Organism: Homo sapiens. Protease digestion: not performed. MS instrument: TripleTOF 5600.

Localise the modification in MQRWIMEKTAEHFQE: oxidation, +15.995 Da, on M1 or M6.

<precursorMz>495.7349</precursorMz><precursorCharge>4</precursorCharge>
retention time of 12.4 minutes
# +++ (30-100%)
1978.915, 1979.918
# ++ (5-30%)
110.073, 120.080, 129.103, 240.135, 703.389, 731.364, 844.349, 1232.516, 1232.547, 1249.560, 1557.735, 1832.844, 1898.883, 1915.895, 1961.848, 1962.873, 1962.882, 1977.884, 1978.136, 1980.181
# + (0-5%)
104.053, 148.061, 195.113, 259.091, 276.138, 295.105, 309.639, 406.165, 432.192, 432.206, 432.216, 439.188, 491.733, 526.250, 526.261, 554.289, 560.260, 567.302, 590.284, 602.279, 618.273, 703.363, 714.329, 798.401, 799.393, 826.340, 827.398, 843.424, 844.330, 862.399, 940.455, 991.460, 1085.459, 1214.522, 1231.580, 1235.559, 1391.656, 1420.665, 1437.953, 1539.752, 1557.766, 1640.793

Site assignment: M1 (M(+15.99)QRWIMEKTAEHFQE). b4 at 618.273, b5 at 731.364 and y10 at 1249.560: consistent with M1, not with M6.

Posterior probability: 0.99
Annotated peaks: 1979.918: precursor | 120.080: Imm-F | 1249.560: y10 | 731.364: b5 | 1232.516: y10-NH3 | 1832.844: b14 | 110.073: Imm-H | 1557.735: b12 | 844.349: y7-NH3 | 714.329: b5-NH3 | 148.061: y1 | 618.273: b4 | 1640.793: b13-CH4SO | 259.091: y2-NH3 | 590.284: a4 | 432.206: b3 | 1420.665: b11 | 406.165: y3-NH3 | 798.401: b6-CH4SO | 104.053: Imm-M | 602.279: b9-NH3^2 | 862.399: b6 | 991.460: b7 | 309.639: b4^2